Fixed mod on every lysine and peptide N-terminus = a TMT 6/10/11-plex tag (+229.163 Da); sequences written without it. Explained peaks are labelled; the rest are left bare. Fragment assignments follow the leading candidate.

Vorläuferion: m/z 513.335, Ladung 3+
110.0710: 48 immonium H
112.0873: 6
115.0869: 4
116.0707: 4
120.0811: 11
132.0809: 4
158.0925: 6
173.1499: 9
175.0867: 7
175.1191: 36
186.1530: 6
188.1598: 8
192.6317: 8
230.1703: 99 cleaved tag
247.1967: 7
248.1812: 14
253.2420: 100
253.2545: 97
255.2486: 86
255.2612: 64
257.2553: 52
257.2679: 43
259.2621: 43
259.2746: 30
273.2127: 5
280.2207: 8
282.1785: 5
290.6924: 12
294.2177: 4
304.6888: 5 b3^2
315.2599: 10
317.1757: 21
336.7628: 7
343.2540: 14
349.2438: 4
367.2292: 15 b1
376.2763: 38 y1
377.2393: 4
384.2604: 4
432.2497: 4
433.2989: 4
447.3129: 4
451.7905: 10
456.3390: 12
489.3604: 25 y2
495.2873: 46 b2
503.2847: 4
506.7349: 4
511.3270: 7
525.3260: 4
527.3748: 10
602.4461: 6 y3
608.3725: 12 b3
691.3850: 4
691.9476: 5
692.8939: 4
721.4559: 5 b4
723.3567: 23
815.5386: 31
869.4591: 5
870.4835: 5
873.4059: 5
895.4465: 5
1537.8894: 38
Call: HQILNTLIK - very strong, 99%
Mods: only the fixed ones; Elemental formula: C65[13C]8H126N16[15N]2O17; Theoretical neutral mass: 1536.9757 Da; Cleavages seen: 7 of 8; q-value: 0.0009; Source protein: Ketose-bisphosphate aldolase class-II family protein (KIW84_010804, A0A9D4YKT7); Order not shown by the fragments: N5-T6

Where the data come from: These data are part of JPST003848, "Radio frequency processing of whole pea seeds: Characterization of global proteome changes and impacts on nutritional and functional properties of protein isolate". The sample was taken from Lathyrus oleraceus subsp. oleraceus. The sample: material: seed protein isolate. Proteins were subjected to digestion with trypsin. Measured on Q Exactive.